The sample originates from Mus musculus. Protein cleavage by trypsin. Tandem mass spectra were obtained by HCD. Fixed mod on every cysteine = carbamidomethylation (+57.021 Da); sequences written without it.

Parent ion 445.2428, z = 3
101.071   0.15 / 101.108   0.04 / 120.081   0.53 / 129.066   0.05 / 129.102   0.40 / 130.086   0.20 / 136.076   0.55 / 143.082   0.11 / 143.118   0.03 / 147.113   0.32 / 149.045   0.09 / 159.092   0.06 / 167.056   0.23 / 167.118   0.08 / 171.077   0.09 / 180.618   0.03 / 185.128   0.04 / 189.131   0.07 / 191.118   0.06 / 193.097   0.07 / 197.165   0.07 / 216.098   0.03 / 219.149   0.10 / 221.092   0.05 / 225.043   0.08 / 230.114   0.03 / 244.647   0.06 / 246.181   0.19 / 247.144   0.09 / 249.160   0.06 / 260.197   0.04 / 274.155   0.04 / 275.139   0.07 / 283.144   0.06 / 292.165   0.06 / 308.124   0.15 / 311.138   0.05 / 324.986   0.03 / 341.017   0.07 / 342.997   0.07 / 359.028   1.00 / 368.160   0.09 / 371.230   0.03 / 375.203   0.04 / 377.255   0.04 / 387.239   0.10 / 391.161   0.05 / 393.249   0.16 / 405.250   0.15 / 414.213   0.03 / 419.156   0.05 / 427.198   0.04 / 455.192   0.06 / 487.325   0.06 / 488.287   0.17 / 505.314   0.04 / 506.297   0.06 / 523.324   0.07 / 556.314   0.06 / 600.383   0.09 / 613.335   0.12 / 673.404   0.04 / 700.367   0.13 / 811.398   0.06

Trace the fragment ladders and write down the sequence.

The precursor ion at m/z 445.2428 carries charge 3+, so its neutral mass is 1332.707 Da.

Starting from water plus a proton (19.018), the y series reads from the C-terminus:
y1 147.113: +128.095 = K
y2 246.181: +99.068 = V
y3 393.249: +147.068 = F
y4 556.314: +163.065 = Y
y5 613.335: +57.021 = G
y6 700.367: +87.032 = S
From: last y ion; to: whole peptide (MH+); difference: 633.35 = a gap that this step does not resolve

b series (read from the N-terminus; start 1.007, a proton):
b2 292.165: +291.158 = a mass that would fit K + Y
b3 405.250: +113.085 = L/I
b4 506.297: +101.047 = T

The complement of y 700.367 lies 128.06 from b 506.297: Q

Putting the steps together: (291.158 Da)LTQSGYFVK. This is not a full sequence. Any L could be I.

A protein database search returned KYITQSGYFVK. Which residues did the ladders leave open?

Gap 291.158 -> KY (291.158)
The peptide's calculated mass is 1332.708 Da.

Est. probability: 0.99
Fragment matches:
* 147.113 = y1
* 246.181 = y2
* 393.249 = y3
* 556.314 = y4
* 613.335 = y5
* 700.367 = y6
* 292.165 = b2
* 405.250 = b3
* 506.297 = b4
* 129.102 = y1-H2O
* 130.086 = y1-NH3
* 811.398 = y7-NH3
* 274.155 = b2-H2O
* 275.139 = b2-NH3
* 387.239 = b3-H2O
* 488.287 = b4-H2O
* 244.647 = b4-H2O^2+
* 101.108 = a1
* 377.255 = a3
* 193.097 = int. GY-CO
* 216.098 = int. QS
* 219.149 = int. FV-CO
* 221.092 = int. GY
* 230.114 = int. TQ
* 247.144 = int. FV
* 283.144 = int. YF-CO
* 308.124 = int. SGY
* 311.138 = int. YF
* 368.160 = int. GYF
* 455.192 = int. SGYF
* 101.071 = Imm-Q
* 120.081 = Imm-F
* 136.076 = Imm-Y